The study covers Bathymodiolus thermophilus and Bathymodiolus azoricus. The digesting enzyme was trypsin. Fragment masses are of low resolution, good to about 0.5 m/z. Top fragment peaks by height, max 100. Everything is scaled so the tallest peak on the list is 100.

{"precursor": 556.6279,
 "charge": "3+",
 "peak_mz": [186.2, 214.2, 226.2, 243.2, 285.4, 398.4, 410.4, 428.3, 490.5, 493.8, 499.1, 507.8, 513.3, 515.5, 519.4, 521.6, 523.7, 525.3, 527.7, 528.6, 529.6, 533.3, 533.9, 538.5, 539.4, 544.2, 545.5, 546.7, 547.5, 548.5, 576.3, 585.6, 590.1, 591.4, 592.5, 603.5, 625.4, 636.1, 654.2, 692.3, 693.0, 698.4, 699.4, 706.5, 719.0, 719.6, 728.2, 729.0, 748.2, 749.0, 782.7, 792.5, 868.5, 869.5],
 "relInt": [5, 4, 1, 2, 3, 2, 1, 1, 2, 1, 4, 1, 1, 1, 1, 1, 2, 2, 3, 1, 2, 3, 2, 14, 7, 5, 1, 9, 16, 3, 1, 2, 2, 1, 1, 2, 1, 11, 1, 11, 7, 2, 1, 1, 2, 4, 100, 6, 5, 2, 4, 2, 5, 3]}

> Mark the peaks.
y6 = 603.5, y10^2+ = 527.7, y12^2+ +TD = 636.1, y13^2+ +L = 692.3, y14^2+ +A = 728.2, b2 +NV = 214.2, b3 +A = 285.4, b10^2+ = 533.3, a2 = 186.2

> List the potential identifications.
NVALTDSHQVIAGSQK - almost certain

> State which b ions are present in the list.
b2, b3 and b10.

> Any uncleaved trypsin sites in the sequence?
No missed cleavages.

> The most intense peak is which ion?
Peak at m/z 728.2, assigned y14^2+: the last 14 residues (ALTDSHQVIAGSQK), charge 2+.

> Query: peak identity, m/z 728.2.
At m/z 728.2: y14^2+, corresponding to the last 14 residues (ALTDSHQVIAGSQK), charge 2+.